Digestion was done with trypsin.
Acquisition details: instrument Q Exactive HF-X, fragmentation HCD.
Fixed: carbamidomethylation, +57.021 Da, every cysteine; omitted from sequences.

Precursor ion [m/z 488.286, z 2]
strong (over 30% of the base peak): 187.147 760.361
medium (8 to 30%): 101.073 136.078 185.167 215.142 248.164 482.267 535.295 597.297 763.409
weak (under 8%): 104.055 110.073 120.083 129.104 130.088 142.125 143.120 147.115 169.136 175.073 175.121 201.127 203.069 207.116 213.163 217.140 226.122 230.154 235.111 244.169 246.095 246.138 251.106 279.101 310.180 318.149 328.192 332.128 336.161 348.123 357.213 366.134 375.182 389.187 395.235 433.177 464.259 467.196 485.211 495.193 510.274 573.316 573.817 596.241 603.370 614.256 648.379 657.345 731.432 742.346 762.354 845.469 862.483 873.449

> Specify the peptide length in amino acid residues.
Residue count: 8.

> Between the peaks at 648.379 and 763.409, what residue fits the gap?
A gap of 115.030 fits aspartate (D), residue mass 115.027.

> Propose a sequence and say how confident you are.
LVDIPQYK
Conf.: secure, 99%

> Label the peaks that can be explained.
a2 (185.167); y4 (535.295); y6 (763.409); immonium Y (136.078); immonium Q (101.073); b2 (213.163); y1 (147.115); y1-H2O (129.104); b3 (328.192); y5 (648.379); y2 (310.180); y7 (862.483); int. PQY (389.187); y1-NH3 (130.088)

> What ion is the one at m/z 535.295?
m/z 535.295 is labelled y4, which refers to the last 4 residues (PQYK), charge 1+.

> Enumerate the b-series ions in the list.
b2 and b3.

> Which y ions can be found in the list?
y1, y2, y4, y5, y6 and y7.

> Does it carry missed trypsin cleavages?
No missed sites.